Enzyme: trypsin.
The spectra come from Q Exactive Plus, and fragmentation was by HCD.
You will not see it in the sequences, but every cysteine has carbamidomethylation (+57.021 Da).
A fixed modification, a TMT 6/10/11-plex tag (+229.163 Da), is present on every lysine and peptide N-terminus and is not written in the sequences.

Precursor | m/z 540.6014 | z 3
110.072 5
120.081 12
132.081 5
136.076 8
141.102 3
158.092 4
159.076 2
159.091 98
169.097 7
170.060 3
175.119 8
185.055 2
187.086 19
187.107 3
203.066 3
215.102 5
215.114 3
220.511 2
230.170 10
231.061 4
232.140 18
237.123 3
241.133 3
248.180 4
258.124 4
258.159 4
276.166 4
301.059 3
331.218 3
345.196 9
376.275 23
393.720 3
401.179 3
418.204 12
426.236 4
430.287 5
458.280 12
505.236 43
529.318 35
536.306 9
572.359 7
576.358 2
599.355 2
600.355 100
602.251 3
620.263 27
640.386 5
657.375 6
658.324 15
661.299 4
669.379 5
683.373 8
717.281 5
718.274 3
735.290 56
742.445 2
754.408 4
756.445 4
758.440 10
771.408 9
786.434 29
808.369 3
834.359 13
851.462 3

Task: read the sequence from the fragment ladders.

The neutral mass of the precursor (m/z 540.6014, 3+) is 1618.782 Da.

y series, read from the C-terminus, beginning at water plus a proton (19.018):
y1 175.119: +156.101 = R
y2 232.140: +57.021 = G
y 418.204: +186.064 = a gap consistent with W, or A + D, or E + G
y 505.236: +87.032 = S
y 620.263: +115.027 = D
y 735.290: +115.027 = D
y 834.359: +99.069 = V
Step from the final y ion to the whole peptide (MH+): 785.43 = a gap (residues unknown)

b series | from N-terminus | start H+ (1.007):
b1 345.196: +344.189 = D with the terminal +229.16
b2 458.280: +113.084 = L/I
b3 529.318: +71.038 = A
b4 600.355: +71.037 = A
b5 786.434: +186.079 = W

So far the sequence reads DLAAWVDDS[186.064 Da]GR, with masses in place of the unread parts. I and L are not distinguished.

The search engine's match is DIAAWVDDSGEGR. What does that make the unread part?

186.064 = GE (calculated 186.064)
Total: 1618.779 Da calculated, 1618.782 Da from the precursor.

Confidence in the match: high
Ion assignments: 600.355 = b4, 159.091 = immonium W, 735.290 = y7, 505.236 = y5, 529.318 = b3, 786.434 = b5, 620.263 = y6, 232.140 = y2, 834.359 = y8, 418.204 = y4, 458.280 = b2, 230.170 = intact tag, 758.440 = a5, 345.196 = b1, 175.119 = y1, 572.359 = a4, 717.281 = y7-H2O, 215.102 = int(VD), 430.287 = a2, 258.124 = int(AW), 158.092 = y1-NH3, 231.061 = int(DD), 187.107 = int(VD-CO), 215.114 = y2-NH3, 602.251 = y6-H2O, 401.179 = y4-NH3, 203.066 = int(DS), 185.055 = int(DS-H2O)
Apparently also in the isolation window: TPDDLPAFCK, charge 3, m/z 541.29; its peaks: 376.275 = y1, 536.306 = y2, 658.324 = b4, 683.373 = y3, 754.408 = y4, 771.408 = b5, 851.462 = y5